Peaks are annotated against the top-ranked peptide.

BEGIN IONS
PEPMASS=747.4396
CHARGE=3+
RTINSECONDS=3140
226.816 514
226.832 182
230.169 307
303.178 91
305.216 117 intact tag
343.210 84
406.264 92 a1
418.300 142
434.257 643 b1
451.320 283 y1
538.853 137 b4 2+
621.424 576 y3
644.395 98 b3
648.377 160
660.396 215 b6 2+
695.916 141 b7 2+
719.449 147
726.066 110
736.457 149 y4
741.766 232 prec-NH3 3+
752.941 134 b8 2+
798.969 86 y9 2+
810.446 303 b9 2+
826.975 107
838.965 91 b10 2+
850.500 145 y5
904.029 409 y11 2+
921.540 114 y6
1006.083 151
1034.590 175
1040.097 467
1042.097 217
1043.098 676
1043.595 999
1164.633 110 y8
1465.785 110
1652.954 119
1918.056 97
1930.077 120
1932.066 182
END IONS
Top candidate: (+304.21)-EPIK(+304.21)NEANN(+0.98)GLK(+304.21)
How sure: 0.99
Not ruled out: none
Modified residues: a TMTpro tag on the N-terminus, a TMTpro tag on K4, deamidation on N9 and a TMTpro tag on K12; Monoisotopic mass: 2239.2994 Da; Error: -1.1 ppm; Explained intensity: 44%; Cleavages seen: 9 of 11; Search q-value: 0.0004; Observed mass: 2239.297 Da; Order not fixed by the main ion series: P2-I3, N5-E6

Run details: The proteins were cleaved with trypsin. The data come from Orbitrap Fusion Lumos.